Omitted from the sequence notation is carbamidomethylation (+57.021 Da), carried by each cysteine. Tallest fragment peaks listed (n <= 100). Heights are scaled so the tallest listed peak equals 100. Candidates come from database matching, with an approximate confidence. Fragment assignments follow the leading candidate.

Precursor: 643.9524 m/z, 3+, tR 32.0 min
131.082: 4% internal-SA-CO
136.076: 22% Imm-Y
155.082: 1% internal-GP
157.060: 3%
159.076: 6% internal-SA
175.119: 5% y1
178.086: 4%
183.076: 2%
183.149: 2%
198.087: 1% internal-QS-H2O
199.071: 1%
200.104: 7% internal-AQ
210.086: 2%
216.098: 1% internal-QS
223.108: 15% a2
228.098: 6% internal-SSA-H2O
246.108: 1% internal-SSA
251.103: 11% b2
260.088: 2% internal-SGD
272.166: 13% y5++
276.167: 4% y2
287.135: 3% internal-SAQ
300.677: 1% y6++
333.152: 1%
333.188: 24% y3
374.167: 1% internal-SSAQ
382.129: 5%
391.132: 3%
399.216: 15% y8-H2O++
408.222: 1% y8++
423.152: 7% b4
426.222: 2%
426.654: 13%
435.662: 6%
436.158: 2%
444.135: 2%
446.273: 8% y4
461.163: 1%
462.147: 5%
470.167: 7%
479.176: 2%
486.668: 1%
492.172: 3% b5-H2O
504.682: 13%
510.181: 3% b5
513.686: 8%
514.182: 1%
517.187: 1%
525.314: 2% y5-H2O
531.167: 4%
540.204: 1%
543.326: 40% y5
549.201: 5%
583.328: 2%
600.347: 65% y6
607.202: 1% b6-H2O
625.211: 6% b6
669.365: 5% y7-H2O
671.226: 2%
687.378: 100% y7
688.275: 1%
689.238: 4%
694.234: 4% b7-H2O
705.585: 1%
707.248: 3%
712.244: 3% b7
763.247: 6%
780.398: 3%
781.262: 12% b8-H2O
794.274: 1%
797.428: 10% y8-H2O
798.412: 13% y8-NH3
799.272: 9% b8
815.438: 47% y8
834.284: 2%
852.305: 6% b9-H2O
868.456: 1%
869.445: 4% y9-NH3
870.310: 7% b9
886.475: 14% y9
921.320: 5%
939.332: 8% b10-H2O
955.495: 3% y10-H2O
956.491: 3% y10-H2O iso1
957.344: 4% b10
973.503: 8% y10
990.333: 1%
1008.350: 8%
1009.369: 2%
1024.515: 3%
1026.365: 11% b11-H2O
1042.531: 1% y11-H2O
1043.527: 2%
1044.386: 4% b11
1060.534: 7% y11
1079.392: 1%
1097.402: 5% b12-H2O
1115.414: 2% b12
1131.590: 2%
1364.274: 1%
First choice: YSGDSDSSASSAQSGPLGTR (99%)
Molecular formula: C76H120N24O35
Theoretical neutral mass: 1928.8348 Da
Precursor mass error: +0.3 ppm
Matched intensity: 79%
Backbone bonds with an ion: 17 of 19
Protein match: GAS2-like protein 1 (GAS2L1, Q99501)
Residues: 351-370
Precursor neutral mass: 1928.835 Da
Order not fixed by the main ion series: Y1-S2, G3-D4

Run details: The sample was obtained from Homo sapiens. Proteolysis was carried out with trypsin. Frag. method: HCD.